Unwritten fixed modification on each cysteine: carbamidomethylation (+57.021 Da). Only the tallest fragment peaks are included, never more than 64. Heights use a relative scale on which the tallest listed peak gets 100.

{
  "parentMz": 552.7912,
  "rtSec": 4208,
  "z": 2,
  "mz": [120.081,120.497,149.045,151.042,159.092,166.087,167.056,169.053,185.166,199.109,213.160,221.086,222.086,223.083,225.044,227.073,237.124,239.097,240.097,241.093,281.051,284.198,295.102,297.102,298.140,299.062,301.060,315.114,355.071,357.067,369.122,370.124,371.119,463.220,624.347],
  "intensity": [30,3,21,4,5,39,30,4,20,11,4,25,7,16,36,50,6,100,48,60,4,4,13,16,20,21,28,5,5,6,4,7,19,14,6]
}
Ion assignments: y1 (166.087), y2 (237.124), y4 (463.220), b2 (213.160), b3 (284.198), b6-H2O (624.347), a2 (185.166), imm. F (120.081), imm. W (159.092)
Peptide: LVAATWPEAF
Match confidence: good, 85%
Modifications: none | Elemental formula: C54H77N11O14 | Bond coverage: 5 of 9 | Protein match: NADH-quinone oxidoreductase (nuoG, Q57DU5) | Measured neutral mass: 1103.568 Da | Termini: one end was not made by the enzyme | Order not shown by the fragments: L1-V2, A4-W6, P7-E8

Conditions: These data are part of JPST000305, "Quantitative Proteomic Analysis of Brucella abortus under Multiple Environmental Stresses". Taxonomy: Brucella abortus. Conditions of this sample: strain: 104-M; material: cells. The peptides come from proteins digested with trypsin. For these measurements the instrument was Q Exactive.